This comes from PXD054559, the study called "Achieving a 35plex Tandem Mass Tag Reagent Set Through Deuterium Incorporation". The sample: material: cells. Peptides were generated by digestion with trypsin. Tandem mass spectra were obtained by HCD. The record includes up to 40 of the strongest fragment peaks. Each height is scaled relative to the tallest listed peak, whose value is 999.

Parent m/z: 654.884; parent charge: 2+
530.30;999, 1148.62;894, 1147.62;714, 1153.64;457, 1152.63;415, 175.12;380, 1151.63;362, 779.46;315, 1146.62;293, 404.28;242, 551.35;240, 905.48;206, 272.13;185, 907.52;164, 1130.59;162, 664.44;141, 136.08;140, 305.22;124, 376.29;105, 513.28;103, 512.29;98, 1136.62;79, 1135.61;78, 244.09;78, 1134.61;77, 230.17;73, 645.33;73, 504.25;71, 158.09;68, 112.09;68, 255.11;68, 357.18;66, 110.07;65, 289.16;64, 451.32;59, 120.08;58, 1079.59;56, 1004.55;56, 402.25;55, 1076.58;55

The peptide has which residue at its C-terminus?
R (arginine).

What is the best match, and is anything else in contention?
(tmtpro)-VFIDQINR (99%)

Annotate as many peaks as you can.
112.09 = Imm-R-NH3 | 120.08 = Imm-F | 158.09 = y1-NH3 | 175.12 = y1 | 244.09 = internal DQ | 272.13 = y2-NH3 | 289.16 = y2 | 305.22 = cleaved tag | 357.18 = internal IDQ | 376.29 = a1 | 402.25 = y3 | 404.28 = b1 | 504.25 = internal FIDQ | 512.29 = y4-H2O | 513.28 = y4-NH3 | 530.30 = y4 | 551.35 = b2 | 645.33 = y5 | 664.44 = b3 | 779.46 = b4 | 905.48 = y7 | 907.52 = b5